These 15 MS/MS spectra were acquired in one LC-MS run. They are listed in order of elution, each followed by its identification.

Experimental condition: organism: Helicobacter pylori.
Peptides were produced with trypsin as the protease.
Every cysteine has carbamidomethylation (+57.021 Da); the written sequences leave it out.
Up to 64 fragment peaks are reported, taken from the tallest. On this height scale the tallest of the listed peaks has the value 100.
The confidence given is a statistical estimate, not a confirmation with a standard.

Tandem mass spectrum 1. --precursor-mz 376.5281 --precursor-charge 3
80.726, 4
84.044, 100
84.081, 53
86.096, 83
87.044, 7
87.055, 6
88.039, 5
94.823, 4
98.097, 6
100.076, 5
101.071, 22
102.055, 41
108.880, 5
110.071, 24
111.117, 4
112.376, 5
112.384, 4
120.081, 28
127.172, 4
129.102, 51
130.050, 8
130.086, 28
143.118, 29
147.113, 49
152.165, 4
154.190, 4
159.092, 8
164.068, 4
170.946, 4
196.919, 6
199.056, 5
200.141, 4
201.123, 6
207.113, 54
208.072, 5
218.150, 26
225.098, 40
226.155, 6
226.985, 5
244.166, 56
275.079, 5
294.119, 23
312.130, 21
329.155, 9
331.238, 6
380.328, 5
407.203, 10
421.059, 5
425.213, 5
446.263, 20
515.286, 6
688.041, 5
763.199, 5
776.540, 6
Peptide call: SHSIEQDLAK
Confidence: 0.99
Elemental formula: C47H78N14O18 | Monoisotopic mass: 1126.5619 Da | Intensity explained: 65%
Fragment ions:
80.726, 4 (none)
84.044, 100 (Imm-E-H2O)
84.081, 53 (Imm-K-NH3)
86.096, 83 (Imm-L/I)
87.044, 7 (none)
87.055, 6 (none)
88.039, 5 (Imm-D)
94.823, 4 (none)
98.097, 6 (none)
100.076, 5 (none)
101.071, 22 (Imm-Q)
102.055, 41 (Imm-E)
108.880, 5 (none)
110.071, 24 (Imm-H)
111.117, 4 (none)
112.376, 5 (none)
112.384, 4 (none)
120.081, 28 (none)
127.172, 4 (none)
129.102, 51 (y1-H2O)
130.050, 8 (none)
130.086, 28 (y1-NH3)
143.118, 29 (none)
147.113, 49 (y1)
152.165, 4 (none)
154.190, 4 (none)
159.092, 8 (none)
164.068, 4 (none)
170.946, 4 (none)
196.919, 6 (none)
199.056, 5 (none)
200.141, 4 (y2-H2O)
201.123, 6 (y2-NH3)
207.113, 54 (none)
208.072, 5 (none)
218.150, 26 (y2)
225.098, 40 (b2)
226.155, 6 (none)
226.985, 5 (none)
244.166, 56 (none)
275.079, 5 (none)
294.119, 23 (b3-H2O)
312.130, 21 (b3)
329.155, 9 (none)
331.238, 6 (y3)
380.328, 5 (none)
407.203, 10 (b4-H2O)
421.059, 5 (none)
425.213, 5 (b4)
446.263, 20 (y4)
515.286, 6 (none)
688.041, 5 (none)
763.199, 5 (none)
776.540, 6 (none)

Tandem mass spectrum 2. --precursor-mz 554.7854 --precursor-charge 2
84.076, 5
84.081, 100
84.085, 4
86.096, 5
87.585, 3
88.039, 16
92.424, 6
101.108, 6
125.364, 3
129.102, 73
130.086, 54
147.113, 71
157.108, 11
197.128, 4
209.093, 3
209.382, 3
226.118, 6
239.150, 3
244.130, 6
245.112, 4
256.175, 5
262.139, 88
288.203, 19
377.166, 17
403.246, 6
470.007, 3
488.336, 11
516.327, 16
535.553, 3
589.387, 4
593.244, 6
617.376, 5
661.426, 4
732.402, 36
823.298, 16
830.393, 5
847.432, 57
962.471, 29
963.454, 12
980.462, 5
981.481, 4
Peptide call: RVFITDDDK
Confidence: 0.99
Elemental formula: C48H77N13O17 | Monoisotopic mass: 1107.5560 Da | Intensity explained: 80% | Protein: Chaperone protein HtpG (htpG, P56116)
Fragment ions:
84.076, 5 (none)
84.081, 100 (Imm-K-NH3)
84.085, 4 (none)
86.096, 5 (Imm-L/I)
87.585, 3 (none)
88.039, 16 (Imm-D)
92.424, 6 (none)
101.108, 6 (Imm-K)
125.364, 3 (none)
129.102, 73 (y1-H2O)
130.086, 54 (y1-NH3)
147.113, 71 (y1)
157.108, 11 (none)
197.128, 4 (none)
209.093, 3 (none)
209.382, 3 (none)
226.118, 6 (none)
239.150, 3 (b2-NH3)
244.130, 6 (y2-H2O)
245.112, 4 (y2-NH3)
256.175, 5 (b2)
262.139, 88 (y2)
288.203, 19 (none)
377.166, 17 (y3)
403.246, 6 (b3)
470.007, 3 (none)
488.336, 11 (a4)
516.327, 16 (b4)
535.553, 3 (none)
589.387, 4 (none)
593.244, 6 (y5)
617.376, 5 (b5)
661.426, 4 (none)
732.402, 36 (b6)
823.298, 16 (none)
830.393, 5 (b7-NH3)
847.432, 57 (b7)
962.471, 29 (none)
963.454, 12 (none)
980.462, 5 (none)
981.481, 4 (none)

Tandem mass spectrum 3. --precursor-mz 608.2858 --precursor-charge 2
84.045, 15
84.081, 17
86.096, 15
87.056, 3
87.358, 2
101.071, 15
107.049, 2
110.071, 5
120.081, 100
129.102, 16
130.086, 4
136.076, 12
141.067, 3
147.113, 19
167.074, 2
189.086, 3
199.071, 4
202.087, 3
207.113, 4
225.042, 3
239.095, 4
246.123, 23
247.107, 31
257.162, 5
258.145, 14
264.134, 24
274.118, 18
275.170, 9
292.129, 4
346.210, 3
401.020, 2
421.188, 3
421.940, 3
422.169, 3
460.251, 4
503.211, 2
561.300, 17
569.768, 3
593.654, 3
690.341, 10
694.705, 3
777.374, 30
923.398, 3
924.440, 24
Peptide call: QYFSETNAQK
Confidence: 0.99
Elemental formula: C53H78N14O19 | Monoisotopic mass: 1214.5568 Da | Intensity explained: 75%
Fragment ions:
84.045, 15 (Imm-E-H2O)
84.081, 17 (Imm-K-NH3)
86.096, 15 (none)
87.056, 3 (Imm-N)
87.358, 2 (none)
101.071, 15 (a1)
107.049, 2 (none)
110.071, 5 (none)
120.081, 100 (Imm-F)
129.102, 16 (y1-H2O)
130.086, 4 (y1-NH3)
136.076, 12 (Imm-Y)
141.067, 3 (none)
147.113, 19 (y1)
167.074, 2 (none)
189.086, 3 (none)
199.071, 4 (none)
202.087, 3 (none)
207.113, 4 (none)
225.042, 3 (none)
239.095, 4 (none)
246.123, 23 (none)
247.107, 31 (none)
257.162, 5 (y2-H2O)
258.145, 14 (y2-NH3)
264.134, 24 (a2)
274.118, 18 (b2-H2O)
275.170, 9 (y2)
292.129, 4 (b2)
346.210, 3 (y3)
401.020, 2 (none)
421.188, 3 (b3-H2O)
421.940, 3 (none)
422.169, 3 (b3-NH3)
460.251, 4 (y4)
503.211, 2 (none)
561.300, 17 (y5)
569.768, 3 (none)
593.654, 3 (none)
690.341, 10 (y6)
694.705, 3 (none)
777.374, 30 (y7)
923.398, 3 (none)
924.440, 24 (y8)

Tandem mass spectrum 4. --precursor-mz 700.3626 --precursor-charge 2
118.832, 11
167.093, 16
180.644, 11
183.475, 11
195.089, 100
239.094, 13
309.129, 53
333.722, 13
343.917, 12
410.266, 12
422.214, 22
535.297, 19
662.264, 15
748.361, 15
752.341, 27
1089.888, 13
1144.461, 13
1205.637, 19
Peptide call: GHNILISGETSSGK
Confidence: 0.90
Elemental formula: C58H98N18O22 | Monoisotopic mass: 1398.7103 Da | Intensity explained: 65%
Fragment ions:
118.832, 11 (none)
167.093, 16 (a2)
180.644, 11 (none)
183.475, 11 (none)
195.089, 100 (b2)
239.094, 13 (none)
309.129, 53 (b3)
333.722, 13 (none)
343.917, 12 (none)
410.266, 12 (none)
422.214, 22 (b4)
535.297, 19 (b5)
662.264, 15 (none)
748.361, 15 (none)
752.341, 27 (y8)
1089.888, 13 (none)
1144.461, 13 (none)
1205.637, 19 (y12)

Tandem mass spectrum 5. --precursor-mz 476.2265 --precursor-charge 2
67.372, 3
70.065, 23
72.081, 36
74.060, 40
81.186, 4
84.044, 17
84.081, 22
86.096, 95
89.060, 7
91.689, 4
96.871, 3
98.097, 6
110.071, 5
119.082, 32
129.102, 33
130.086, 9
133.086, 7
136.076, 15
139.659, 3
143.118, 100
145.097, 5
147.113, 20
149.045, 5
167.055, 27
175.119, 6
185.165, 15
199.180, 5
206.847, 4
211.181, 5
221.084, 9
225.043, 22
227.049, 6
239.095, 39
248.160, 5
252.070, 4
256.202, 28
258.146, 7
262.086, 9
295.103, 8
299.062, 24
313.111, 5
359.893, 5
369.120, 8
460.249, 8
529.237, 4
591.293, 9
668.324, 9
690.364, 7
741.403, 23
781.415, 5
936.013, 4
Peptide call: TCVDDLTK
Confidence: 0.90
Elemental formula: C38H66N10O16S | Monoisotopic mass: 950.4379 Da | Intensity explained: 35% | Protein: Methyl-accepting chemotaxis protein TlpC (tlpC, A0AAE7PHC7)
Fragment ions:
67.372, 3 (none)
70.065, 23 (none)
72.081, 36 (Imm-V)
74.060, 40 (a1)
81.186, 4 (none)
84.044, 17 (none)
84.081, 22 (Imm-K-NH3)
86.096, 95 (Imm-L/I)
89.060, 7 (none)
91.689, 4 (none)
96.871, 3 (none)
98.097, 6 (none)
110.071, 5 (none)
119.082, 32 (none)
129.102, 33 (y1-H2O)
130.086, 9 (y1-NH3)
133.086, 7 (none)
136.076, 15 (none)
139.659, 3 (none)
143.118, 100 (none)
145.097, 5 (none)
147.113, 20 (y1)
149.045, 5 (none)
167.055, 27 (none)
175.119, 6 (none)
185.165, 15 (none)
199.180, 5 (none)
206.847, 4 (none)
211.181, 5 (none)
221.084, 9 (none)
225.043, 22 (none)
227.049, 6 (none)
239.095, 39 (none)
248.160, 5 (y2)
252.070, 4 (none)
256.202, 28 (none)
258.146, 7 (none)
262.086, 9 (b2)
295.103, 8 (none)
299.062, 24 (none)
313.111, 5 (none)
359.893, 5 (none)
369.120, 8 (none)
460.249, 8 (none)
529.237, 4 (none)
591.293, 9 (y5)
668.324, 9 (none)
690.364, 7 (y6)
741.403, 23 (none)
781.415, 5 (none)
936.013, 4 (none)

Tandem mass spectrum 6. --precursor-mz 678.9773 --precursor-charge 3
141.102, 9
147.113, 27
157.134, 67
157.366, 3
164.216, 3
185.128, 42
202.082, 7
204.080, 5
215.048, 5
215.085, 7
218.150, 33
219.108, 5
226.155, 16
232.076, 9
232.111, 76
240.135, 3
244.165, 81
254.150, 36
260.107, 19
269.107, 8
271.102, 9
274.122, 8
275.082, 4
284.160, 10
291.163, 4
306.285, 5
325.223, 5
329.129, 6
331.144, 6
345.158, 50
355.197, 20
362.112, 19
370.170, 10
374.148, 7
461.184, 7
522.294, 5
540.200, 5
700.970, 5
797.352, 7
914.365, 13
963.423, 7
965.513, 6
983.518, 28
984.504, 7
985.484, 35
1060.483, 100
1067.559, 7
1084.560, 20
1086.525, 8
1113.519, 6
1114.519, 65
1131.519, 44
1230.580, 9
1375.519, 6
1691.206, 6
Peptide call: IACVSNCVAPCNRGEEAK
Confidence: 0.90
Elemental formula: C80H135N27O29S3 | Monoisotopic mass: 2033.9081 Da | Intensity explained: 42%
Fragment ions:
141.102, 9 (none)
147.113, 27 (y1)
157.134, 67 (a2)
157.366, 3 (none)
164.216, 3 (none)
185.128, 42 (b2)
202.082, 7 (none)
204.080, 5 (none)
215.048, 5 (none)
215.085, 7 (none)
218.150, 33 (y2)
219.108, 5 (none)
226.155, 16 (none)
232.076, 9 (none)
232.111, 76 (none)
240.135, 3 (none)
244.165, 81 (none)
254.150, 36 (none)
260.107, 19 (none)
269.107, 8 (none)
271.102, 9 (none)
274.122, 8 (none)
275.082, 4 (none)
284.160, 10 (none)
291.163, 4 (none)
306.285, 5 (none)
325.223, 5 (none)
329.129, 6 (int(APC))
331.144, 6 (int(ACV))
345.158, 50 (b3)
355.197, 20 (none)
362.112, 19 (int(SNC))
370.170, 10 (none)
374.148, 7 (int(NCV))
461.184, 7 (int(CVSN))
522.294, 5 (none)
540.200, 5 (none)
700.970, 5 (none)
797.352, 7 (none)
914.365, 13 (none)
963.423, 7 (y8)
965.513, 6 (none)
983.518, 28 (none)
984.504, 7 (none)
985.484, 35 (none)
1060.483, 100 (y9)
1067.559, 7 (none)
1084.560, 20 (none)
1086.525, 8 (none)
1113.519, 6 (y10-H2O)
1114.519, 65 (none)
1131.519, 44 (y10)
1230.580, 9 (y11)
1375.519, 6 (none)
1691.206, 6 (none)

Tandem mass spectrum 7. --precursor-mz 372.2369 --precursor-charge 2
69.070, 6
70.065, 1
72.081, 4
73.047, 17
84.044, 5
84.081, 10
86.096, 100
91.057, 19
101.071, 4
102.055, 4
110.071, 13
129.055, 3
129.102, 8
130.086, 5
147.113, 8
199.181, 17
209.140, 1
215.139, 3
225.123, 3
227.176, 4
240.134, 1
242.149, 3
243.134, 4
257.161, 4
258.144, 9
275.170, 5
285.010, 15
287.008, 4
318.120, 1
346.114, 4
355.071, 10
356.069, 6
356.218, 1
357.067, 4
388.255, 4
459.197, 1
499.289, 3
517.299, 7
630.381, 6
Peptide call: LLEIAGK
Confidence: 0.99
Elemental formula: C34H62N8O10 | Monoisotopic mass: 742.4589 Da | Intensity explained: 65% | Protein: Transcription-repair-coupling factor (mfd, Q9ZJ57)
Fragment ions:
69.070, 6 (none)
70.065, 1 (none)
72.081, 4 (none)
73.047, 17 (none)
84.044, 5 (Imm-E-H2O)
84.081, 10 (Imm-K-NH3)
86.096, 100 (Imm-L/I)
91.057, 19 (none)
101.071, 4 (none)
102.055, 4 (Imm-E)
110.071, 13 (none)
129.055, 3 (none)
129.102, 8 (y1-H2O)
130.086, 5 (y1-NH3)
147.113, 8 (y1)
199.181, 17 (a2)
209.140, 1 (none)
215.139, 3 (int(LE-CO))
225.123, 3 (int(LE-H2O))
227.176, 4 (b2)
240.134, 1 (none)
242.149, 3 (int(IAG))
243.134, 4 (int(LE))
257.161, 4 (y3-H2O)
258.144, 9 (y3-NH3)
275.170, 5 (y3)
285.010, 15 (none)
287.008, 4 (none)
318.120, 1 (none)
346.114, 4 (none)
355.071, 10 (none)
356.069, 6 (none)
356.218, 1 (b3)
357.067, 4 (none)
388.255, 4 (y4)
459.197, 1 (none)
499.289, 3 (y5-H2O)
517.299, 7 (y5)
630.381, 6 (y6)

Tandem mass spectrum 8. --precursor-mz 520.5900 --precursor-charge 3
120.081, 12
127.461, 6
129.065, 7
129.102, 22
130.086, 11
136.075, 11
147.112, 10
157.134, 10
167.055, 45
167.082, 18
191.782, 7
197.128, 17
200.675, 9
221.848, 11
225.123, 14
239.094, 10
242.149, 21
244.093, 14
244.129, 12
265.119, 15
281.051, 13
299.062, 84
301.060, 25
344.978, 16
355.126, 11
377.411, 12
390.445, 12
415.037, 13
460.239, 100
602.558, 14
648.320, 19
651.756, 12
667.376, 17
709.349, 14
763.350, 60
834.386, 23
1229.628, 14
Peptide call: QILQNEADSTPSEK
Confidence: 0.90
Elemental formula: C64H106N18O27 | Monoisotopic mass: 1558.7475 Da | Intensity explained: 40% | Protein: Uncharacterized protein HP_0135 (HP_0135, P64655)
Fragment ions:
120.081, 12 (none)
127.461, 6 (none)
129.065, 7 (none)
129.102, 22 (y1-H2O)
130.086, 11 (y1-NH3)
136.075, 11 (none)
147.112, 10 (y1)
157.134, 10 (none)
167.055, 45 (none)
167.082, 18 (none)
191.782, 7 (none)
197.128, 17 (none)
200.675, 9 (none)
221.848, 11 (none)
225.123, 14 (b2-NH3)
239.094, 10 (none)
242.149, 21 (b2)
244.093, 14 (none)
244.129, 12 (none)
265.119, 15 (none)
281.051, 13 (none)
299.062, 84 (none)
301.060, 25 (none)
344.978, 16 (none)
355.126, 11 (none)
377.411, 12 (none)
390.445, 12 (none)
415.037, 13 (none)
460.239, 100 (y4)
602.558, 14 (none)
648.320, 19 (y6)
651.756, 12 (none)
667.376, 17 (none)
709.349, 14 (b6-NH3)
763.350, 60 (y7)
834.386, 23 (y8)
1229.628, 14 (none)

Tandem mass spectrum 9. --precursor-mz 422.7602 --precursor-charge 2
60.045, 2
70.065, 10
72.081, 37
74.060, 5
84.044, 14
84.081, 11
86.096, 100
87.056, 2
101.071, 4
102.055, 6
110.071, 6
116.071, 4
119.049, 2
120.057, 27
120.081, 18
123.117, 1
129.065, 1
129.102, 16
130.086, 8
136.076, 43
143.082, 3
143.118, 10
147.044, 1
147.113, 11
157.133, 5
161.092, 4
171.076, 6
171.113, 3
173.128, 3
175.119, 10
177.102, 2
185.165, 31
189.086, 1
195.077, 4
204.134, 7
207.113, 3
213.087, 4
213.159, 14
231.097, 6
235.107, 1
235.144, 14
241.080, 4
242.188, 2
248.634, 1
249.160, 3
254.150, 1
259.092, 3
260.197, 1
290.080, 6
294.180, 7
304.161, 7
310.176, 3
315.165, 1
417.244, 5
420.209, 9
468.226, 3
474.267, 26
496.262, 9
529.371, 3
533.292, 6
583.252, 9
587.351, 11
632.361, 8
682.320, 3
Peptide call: VLVISEGK
Confidence: 0.99
Elemental formula: C38H69N9O12 | Monoisotopic mass: 843.5066 Da | Intensity explained: 48%
Fragment ions:
60.045, 2 (Imm-S)
70.065, 10 (none)
72.081, 37 (Imm-V)
74.060, 5 (none)
84.044, 14 (Imm-E-H2O)
84.081, 11 (Imm-K-NH3)
86.096, 100 (Imm-L/I)
87.056, 2 (none)
101.071, 4 (none)
102.055, 6 (Imm-E)
110.071, 6 (none)
116.071, 4 (none)
119.049, 2 (none)
120.057, 27 (none)
120.081, 18 (none)
123.117, 1 (none)
129.065, 1 (none)
129.102, 16 (y1-H2O)
130.086, 8 (y1-NH3)
136.076, 43 (none)
143.082, 3 (none)
143.118, 10 (none)
147.044, 1 (none)
147.113, 11 (y1)
157.133, 5 (none)
161.092, 4 (none)
171.076, 6 (none)
171.113, 3 (none)
173.128, 3 (none)
175.119, 10 (none)
177.102, 2 (none)
185.165, 31 (a2)
189.086, 1 (none)
195.077, 4 (none)
204.134, 7 (y2)
207.113, 3 (none)
213.087, 4 (none)
213.159, 14 (b2)
231.097, 6 (none)
235.107, 1 (none)
235.144, 14 (none)
241.080, 4 (none)
242.188, 2 (none)
248.634, 1 (none)
249.160, 3 (none)
254.150, 1 (none)
259.092, 3 (none)
260.197, 1 (none)
290.080, 6 (none)
294.180, 7 (none)
304.161, 7 (none)
310.176, 3 (none)
315.165, 1 (y3-H2O)
417.244, 5 (none)
420.209, 9 (y4)
468.226, 3 (none)
474.267, 26 (none)
496.262, 9 (none)
529.371, 3 (none)
533.292, 6 (y5)
583.252, 9 (none)
587.351, 11 (none)
632.361, 8 (y6)
682.320, 3 (none)

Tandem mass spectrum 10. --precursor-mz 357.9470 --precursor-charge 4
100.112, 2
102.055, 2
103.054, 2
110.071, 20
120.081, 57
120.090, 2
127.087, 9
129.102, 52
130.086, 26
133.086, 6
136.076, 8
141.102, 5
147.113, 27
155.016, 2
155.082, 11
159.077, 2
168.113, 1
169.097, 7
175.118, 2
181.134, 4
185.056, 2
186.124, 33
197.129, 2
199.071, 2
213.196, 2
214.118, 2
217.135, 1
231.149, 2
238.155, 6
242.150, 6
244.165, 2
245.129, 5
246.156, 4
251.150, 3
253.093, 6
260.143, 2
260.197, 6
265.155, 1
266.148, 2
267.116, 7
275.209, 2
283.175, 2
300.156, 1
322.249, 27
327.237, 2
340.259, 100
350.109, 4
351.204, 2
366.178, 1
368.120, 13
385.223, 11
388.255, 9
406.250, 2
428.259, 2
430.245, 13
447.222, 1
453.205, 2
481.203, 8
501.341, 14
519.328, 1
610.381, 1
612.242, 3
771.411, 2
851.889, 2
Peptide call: KGPFIDDHLMKK
Confidence: 0.99
Elemental formula: C65H105N17O17S | Monoisotopic mass: 1427.7595 Da | Intensity explained: 49% | Protein: Small ribosomal subunit protein uS19 (rpsS, P56026)
Fragment ions:
100.112, 2 (none)
102.055, 2 (none)
103.054, 2 (none)
110.071, 20 (Imm-H)
120.081, 57 (Imm-F)
120.090, 2 (none)
127.087, 9 (none)
129.102, 52 (y1-H2O)
130.086, 26 (y1-NH3)
133.086, 6 (b3-H2O^2+)
136.076, 8 (none)
141.102, 5 (none)
147.113, 27 (y1)
155.016, 2 (none)
155.082, 11 (none)
159.077, 2 (none)
168.113, 1 (b2-H2O)
169.097, 7 (b2-NH3)
175.118, 2 (none)
181.134, 4 (none)
185.056, 2 (none)
186.124, 33 (b2)
197.129, 2 (none)
199.071, 2 (none)
213.196, 2 (none)
214.118, 2 (none)
217.135, 1 (none)
231.149, 2 (none)
238.155, 6 (none)
242.150, 6 (none)
244.165, 2 (none)
245.129, 5 (none)
246.156, 4 (none)
251.150, 3 (none)
253.093, 6 (none)
260.143, 2 (none)
260.197, 6 (none)
265.155, 1 (none)
266.148, 2 (b3-NH3)
267.116, 7 (none)
275.209, 2 (y2)
283.175, 2 (b3)
300.156, 1 (none)
322.249, 27 (none)
327.237, 2 (none)
340.259, 100 (none)
350.109, 4 (none)
351.204, 2 (none)
366.178, 1 (int(DHL))
368.120, 13 (int(DDH))
385.223, 11 (none)
388.255, 9 (none)
406.250, 2 (y3)
428.259, 2 (none)
430.245, 13 (b4)
447.222, 1 (none)
453.205, 2 (none)
481.203, 8 (int(IDDH))
501.341, 14 (none)
519.328, 1 (y4)
610.381, 1 (none)
612.242, 3 (none)
771.411, 2 (y6)
851.889, 2 (none)

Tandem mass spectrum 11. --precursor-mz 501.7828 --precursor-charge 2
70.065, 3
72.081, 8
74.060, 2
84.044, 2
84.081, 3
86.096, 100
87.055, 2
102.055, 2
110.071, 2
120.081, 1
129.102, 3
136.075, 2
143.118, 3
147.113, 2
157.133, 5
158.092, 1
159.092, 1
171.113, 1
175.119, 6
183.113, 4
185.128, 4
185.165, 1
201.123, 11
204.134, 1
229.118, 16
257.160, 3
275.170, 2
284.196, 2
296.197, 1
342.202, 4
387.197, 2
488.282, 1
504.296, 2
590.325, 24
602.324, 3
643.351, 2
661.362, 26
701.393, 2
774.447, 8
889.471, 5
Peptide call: LDIASGTAVR
Confidence: 0.99
Elemental formula: C42H75N13O15 | Monoisotopic mass: 1001.5506 Da | Intensity explained: 83% | Protein: Urease subunit alpha (ureA, P14916)
Fragment ions:
70.065, 3 (none)
72.081, 8 (Imm-V)
74.060, 2 (Imm-T)
84.044, 2 (none)
84.081, 3 (none)
86.096, 100 (Imm-L/I)
87.055, 2 (none)
102.055, 2 (none)
110.071, 2 (none)
120.081, 1 (none)
129.102, 3 (none)
136.075, 2 (none)
143.118, 3 (int(AV-CO))
147.113, 2 (none)
157.133, 5 (int(IA-CO))
158.092, 1 (y1-NH3)
159.092, 1 (none)
171.113, 1 (int(AV))
175.119, 6 (y1)
183.113, 4 (none)
185.128, 4 (int(IA))
185.165, 1 (none)
201.123, 11 (a2)
204.134, 1 (none)
229.118, 16 (b2)
257.160, 3 (y2-NH3)
275.170, 2 (none)
284.196, 2 (none)
296.197, 1 (none)
342.202, 4 (b3)
387.197, 2 (none)
488.282, 1 (none)
504.296, 2 (none)
590.325, 24 (y6)
602.324, 3 (none)
643.351, 2 (y7-H2O)
661.362, 26 (y7)
701.393, 2 (none)
774.447, 8 (y8)
889.471, 5 (y9)

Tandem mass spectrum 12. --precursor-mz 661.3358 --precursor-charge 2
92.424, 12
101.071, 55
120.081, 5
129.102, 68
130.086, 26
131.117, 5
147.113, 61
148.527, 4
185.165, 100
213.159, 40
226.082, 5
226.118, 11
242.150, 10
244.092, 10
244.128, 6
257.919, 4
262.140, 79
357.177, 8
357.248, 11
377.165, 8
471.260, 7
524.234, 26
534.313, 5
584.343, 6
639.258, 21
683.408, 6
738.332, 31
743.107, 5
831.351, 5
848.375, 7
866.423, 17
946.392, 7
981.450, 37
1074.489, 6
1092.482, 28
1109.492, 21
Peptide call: VLQDKVDFDDK
Confidence: 0.99
Elemental formula: C58H92N14O21 | Monoisotopic mass: 1320.6561 Da | Intensity explained: 85%
Fragment ions:
92.424, 12 (none)
101.071, 55 (Imm-Q)
120.081, 5 (Imm-F)
129.102, 68 (y1-H2O)
130.086, 26 (y1-NH3)
131.117, 5 (none)
147.113, 61 (y1)
148.527, 4 (none)
185.165, 100 (a2)
213.159, 40 (b2)
226.082, 5 (none)
226.118, 11 (none)
242.150, 10 (int(LQ))
244.092, 10 (int(QD))
244.128, 6 (y2-H2O)
257.919, 4 (none)
262.140, 79 (y2)
357.177, 8 (int(LQD))
357.248, 11 (none)
377.165, 8 (y3)
471.260, 7 (none)
524.234, 26 (y4)
534.313, 5 (none)
584.343, 6 (b5)
639.258, 21 (y5)
683.408, 6 (b6)
738.332, 31 (y6)
743.107, 5 (none)
831.351, 5 (none)
848.375, 7 (none)
866.423, 17 (y7)
946.392, 7 (none)
981.450, 37 (y8)
1074.489, 6 (none)
1092.482, 28 (y9-NH3)
1109.492, 21 (none)

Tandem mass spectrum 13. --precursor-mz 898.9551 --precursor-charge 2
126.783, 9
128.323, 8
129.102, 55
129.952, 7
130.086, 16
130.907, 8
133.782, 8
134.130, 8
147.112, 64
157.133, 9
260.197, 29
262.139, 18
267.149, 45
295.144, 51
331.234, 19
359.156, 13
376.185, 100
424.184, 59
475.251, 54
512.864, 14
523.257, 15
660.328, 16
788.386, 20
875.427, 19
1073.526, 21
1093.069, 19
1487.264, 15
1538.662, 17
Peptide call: TRDSSIQSPTYETALK
Confidence: 0.90
Elemental formula: C76H125N21O29 | Monoisotopic mass: 1795.8952 Da | Intensity explained: 35% | Protein: 2-dehydro-3-deoxyphosphooctonate aldolase (kdsA, Q9ZN55)
Fragment ions:
126.783, 9 (none)
128.323, 8 (none)
129.102, 55 (y1-H2O)
129.952, 7 (none)
130.086, 16 (y1-NH3)
130.907, 8 (none)
133.782, 8 (none)
134.130, 8 (none)
147.112, 64 (y1)
157.133, 9 (none)
260.197, 29 (y2)
262.139, 18 (none)
267.149, 45 (none)
295.144, 51 (none)
331.234, 19 (y3)
359.156, 13 (none)
376.185, 100 (none)
424.184, 59 (none)
475.251, 54 (none)
512.864, 14 (none)
523.257, 15 (none)
660.328, 16 (b6)
788.386, 20 (b7)
875.427, 19 (b8)
1073.526, 21 (b10)
1093.069, 19 (none)
1487.264, 15 (none)
1538.662, 17 (none)

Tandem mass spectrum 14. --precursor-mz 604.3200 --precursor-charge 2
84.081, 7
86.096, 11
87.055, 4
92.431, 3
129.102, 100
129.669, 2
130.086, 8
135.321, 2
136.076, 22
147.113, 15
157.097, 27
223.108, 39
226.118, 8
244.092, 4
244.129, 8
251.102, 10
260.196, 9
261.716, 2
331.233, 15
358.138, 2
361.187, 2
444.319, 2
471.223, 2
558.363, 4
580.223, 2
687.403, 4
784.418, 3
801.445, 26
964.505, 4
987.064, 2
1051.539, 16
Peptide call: GVSYNENIALK
Confidence: 0.99
Elemental formula: C53H86N14O18 | Monoisotopic mass: 1206.6245 Da | Intensity explained: 96%
Fragment ions:
84.081, 7 (Imm-K-NH3)
86.096, 11 (Imm-L/I)
87.055, 4 (Imm-N)
92.431, 3 (none)
129.102, 100 (a2)
129.669, 2 (none)
130.086, 8 (y1-NH3)
135.321, 2 (none)
136.076, 22 (Imm-Y)
147.113, 15 (y1)
157.097, 27 (b2)
223.108, 39 (int(SY-CO))
226.118, 8 (b3-H2O)
244.092, 4 (int(NE))
244.129, 8 (b3)
251.102, 10 (int(SY))
260.196, 9 (y2)
261.716, 2 (none)
331.233, 15 (y3)
358.138, 2 (int(NEN))
361.187, 2 (none)
444.319, 2 (y4)
471.223, 2 (int(NENI))
558.363, 4 (y5)
580.223, 2 (none)
687.403, 4 (y6)
784.418, 3 (y7-NH3)
801.445, 26 (y7)
964.505, 4 (y8)
987.064, 2 (none)
1051.539, 16 (y9)

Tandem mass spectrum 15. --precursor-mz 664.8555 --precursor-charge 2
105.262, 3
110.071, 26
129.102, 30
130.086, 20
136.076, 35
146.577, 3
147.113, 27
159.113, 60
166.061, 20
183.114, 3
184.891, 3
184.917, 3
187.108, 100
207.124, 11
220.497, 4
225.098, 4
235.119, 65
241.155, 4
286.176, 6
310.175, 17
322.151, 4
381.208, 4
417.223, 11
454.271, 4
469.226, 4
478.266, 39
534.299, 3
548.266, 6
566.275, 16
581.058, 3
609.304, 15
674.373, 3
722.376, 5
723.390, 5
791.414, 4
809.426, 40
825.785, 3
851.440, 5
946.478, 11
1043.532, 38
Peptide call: SVVPHSIMPAYK
Confidence: 0.99
Elemental formula: C61H97N15O16S | Monoisotopic mass: 1327.6958 Da | Intensity explained: 88%
Fragment ions:
105.262, 3 (none)
110.071, 26 (Imm-H)
129.102, 30 (y1-H2O)
130.086, 20 (y1-NH3)
136.076, 35 (Imm-Y)
146.577, 3 (none)
147.113, 27 (y1)
159.113, 60 (a2)
166.061, 20 (none)
183.114, 3 (none)
184.891, 3 (none)
184.917, 3 (none)
187.108, 100 (b2)
207.124, 11 (int(PH-CO))
220.497, 4 (none)
225.098, 4 (int(HS))
235.119, 65 (int(PH))
241.155, 4 (none)
286.176, 6 (b3)
310.175, 17 (y2)
322.151, 4 (int(PHS))
381.208, 4 (y3)
417.223, 11 (b8-H2O^2+)
454.271, 4 (none)
469.226, 4 (none)
478.266, 39 (y4)
534.299, 3 (none)
548.266, 6 (none)
566.275, 16 (int(PHSIM))
581.058, 3 (none)
609.304, 15 (y5)
674.373, 3 (none)
722.376, 5 (none)
723.390, 5 (none)
791.414, 4 (y7-H2O)
809.426, 40 (y7)
825.785, 3 (none)
851.440, 5 (b8)
946.478, 11 (y8)
1043.532, 38 (y9)